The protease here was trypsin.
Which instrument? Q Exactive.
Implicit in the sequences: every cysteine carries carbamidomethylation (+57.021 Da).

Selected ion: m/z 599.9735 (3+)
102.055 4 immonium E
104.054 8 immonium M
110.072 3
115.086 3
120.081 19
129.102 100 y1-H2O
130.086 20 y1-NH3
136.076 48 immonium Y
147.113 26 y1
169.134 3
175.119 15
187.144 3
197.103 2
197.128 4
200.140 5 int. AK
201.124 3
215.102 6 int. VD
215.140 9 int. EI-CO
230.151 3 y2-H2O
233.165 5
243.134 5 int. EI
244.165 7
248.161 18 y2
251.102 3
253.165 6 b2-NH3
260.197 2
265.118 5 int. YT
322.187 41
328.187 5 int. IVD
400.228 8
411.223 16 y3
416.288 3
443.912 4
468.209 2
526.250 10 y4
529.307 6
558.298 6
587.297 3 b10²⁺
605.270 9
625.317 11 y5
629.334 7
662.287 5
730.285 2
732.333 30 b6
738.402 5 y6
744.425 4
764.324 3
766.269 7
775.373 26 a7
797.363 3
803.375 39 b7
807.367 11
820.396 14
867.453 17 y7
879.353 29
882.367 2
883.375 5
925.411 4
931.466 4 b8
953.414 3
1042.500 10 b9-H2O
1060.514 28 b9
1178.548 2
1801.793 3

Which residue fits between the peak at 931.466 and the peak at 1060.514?
Peak-to-peak difference 129.048; matches glutamate (E), residue mass 129.043.

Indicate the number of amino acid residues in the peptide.
15 residues long.

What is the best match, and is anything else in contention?
IRDTDMAKEIVDYTK
Chance of being right: 99%
Also possible: none found

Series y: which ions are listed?
y1, y2, y3, y4, y5, y6 and y7.

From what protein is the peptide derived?
Flagellin (flaB, A0A0B7GXE1, Treponema phagedenis), residues 244 to 258.

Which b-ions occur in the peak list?
b6, b7, b8, b9 and b10.